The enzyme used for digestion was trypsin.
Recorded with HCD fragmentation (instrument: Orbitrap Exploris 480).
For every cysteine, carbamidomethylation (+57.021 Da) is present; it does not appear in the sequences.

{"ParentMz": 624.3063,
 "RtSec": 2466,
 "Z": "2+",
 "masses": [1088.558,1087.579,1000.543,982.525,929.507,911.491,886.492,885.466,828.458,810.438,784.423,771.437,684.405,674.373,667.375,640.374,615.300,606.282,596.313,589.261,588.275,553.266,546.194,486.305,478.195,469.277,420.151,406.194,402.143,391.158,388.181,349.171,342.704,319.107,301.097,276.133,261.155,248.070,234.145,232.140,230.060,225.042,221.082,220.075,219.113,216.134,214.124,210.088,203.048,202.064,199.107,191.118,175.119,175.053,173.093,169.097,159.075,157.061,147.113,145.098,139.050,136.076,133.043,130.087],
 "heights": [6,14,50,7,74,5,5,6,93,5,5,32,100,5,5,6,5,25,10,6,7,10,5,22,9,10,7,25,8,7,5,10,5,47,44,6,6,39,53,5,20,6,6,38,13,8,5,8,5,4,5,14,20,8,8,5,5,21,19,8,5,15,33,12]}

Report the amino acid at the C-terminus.
Arginine, i.e. R.

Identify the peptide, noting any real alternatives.
CSATGSPTPTIR
Reliability: confident, 99%

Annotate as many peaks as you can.
175.119: y1 | 486.305: y4 | 684.405: y6 | 342.704: y6++ | 771.437: y7 | 828.458: y8 | 929.507: y9 | 1000.543: y10 | 1087.579: y11 | 248.070: b2 | 319.107: b3 | 420.151: b4 | 469.277: y4-NH3 | 667.375: y6-NH3 | 911.491: y9-H2O | 982.525: y10-H2O | 230.060: b2-H2O | 301.097: b3-H2O | 402.143: b4-H2O | 546.194: b6-H2O | 133.043: a1 | 220.075: a2 | 615.300: precursor-H2O++ | 145.098: int. AT-CO | 159.075: int. SA | 173.093: int. AT | 199.107: int. PT